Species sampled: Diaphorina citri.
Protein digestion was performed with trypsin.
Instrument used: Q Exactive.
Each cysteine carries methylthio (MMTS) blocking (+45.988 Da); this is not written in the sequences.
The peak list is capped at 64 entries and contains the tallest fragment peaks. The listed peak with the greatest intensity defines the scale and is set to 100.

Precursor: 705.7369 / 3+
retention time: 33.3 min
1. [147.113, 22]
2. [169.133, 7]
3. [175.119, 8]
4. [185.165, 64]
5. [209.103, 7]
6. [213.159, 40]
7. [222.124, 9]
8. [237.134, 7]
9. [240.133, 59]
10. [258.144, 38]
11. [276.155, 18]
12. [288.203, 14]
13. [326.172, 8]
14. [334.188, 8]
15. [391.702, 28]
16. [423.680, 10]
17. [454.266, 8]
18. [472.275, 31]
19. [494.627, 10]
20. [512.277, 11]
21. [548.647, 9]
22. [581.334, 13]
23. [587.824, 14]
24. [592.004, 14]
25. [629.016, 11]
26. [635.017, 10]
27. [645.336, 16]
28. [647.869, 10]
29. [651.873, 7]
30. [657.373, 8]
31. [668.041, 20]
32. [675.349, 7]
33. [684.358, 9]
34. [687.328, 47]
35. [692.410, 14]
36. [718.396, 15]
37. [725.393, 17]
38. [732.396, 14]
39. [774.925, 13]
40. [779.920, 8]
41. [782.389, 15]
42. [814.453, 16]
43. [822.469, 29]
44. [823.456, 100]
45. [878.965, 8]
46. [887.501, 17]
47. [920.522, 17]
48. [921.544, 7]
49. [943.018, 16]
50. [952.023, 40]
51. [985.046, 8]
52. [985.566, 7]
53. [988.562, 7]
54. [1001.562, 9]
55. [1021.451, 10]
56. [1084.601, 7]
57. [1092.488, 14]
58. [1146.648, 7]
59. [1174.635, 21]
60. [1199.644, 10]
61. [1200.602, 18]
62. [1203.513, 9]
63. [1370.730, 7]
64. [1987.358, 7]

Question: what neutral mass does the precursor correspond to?
2114.189 Da [(m/z − 1.00728) × 3].

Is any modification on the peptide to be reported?
No, there is none to report.

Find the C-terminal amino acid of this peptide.
K, that is, lysine.

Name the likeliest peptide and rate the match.
IVEKPVHIDRPVPYPVEK
Assignment confidence: 99%

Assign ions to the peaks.
823.456 is y14++ | 185.165 is a2 | 213.159 is b2 | 952.023 is y16++ | 258.144 is y2-H2O | 472.275 is y4 | 822.469 is b14++ | 147.113 is y1 | 668.041 is y17+++ | 276.155 is y2 | 725.393 is y12++ | 887.501 is y15++ | 920.522 is b16++ | 814.453 is y14-H2O++ | 943.018 is y16-H2O++ | 718.396 is PVHIDR internal | 692.410 is b12++ | 592.004 is y15+++ | 732.396 is y6 | 774.925 is y13++ | 635.017 is y16+++ | 647.869 is y11-H2O++ | 1199.644 is y10 | 1001.562 is y17++ | 454.266 is y4-H2O | 334.188 is PVH internal | 985.046 is b17++ | 326.172 is PVE internal | 237.134 is VH internal | 1084.601 is y9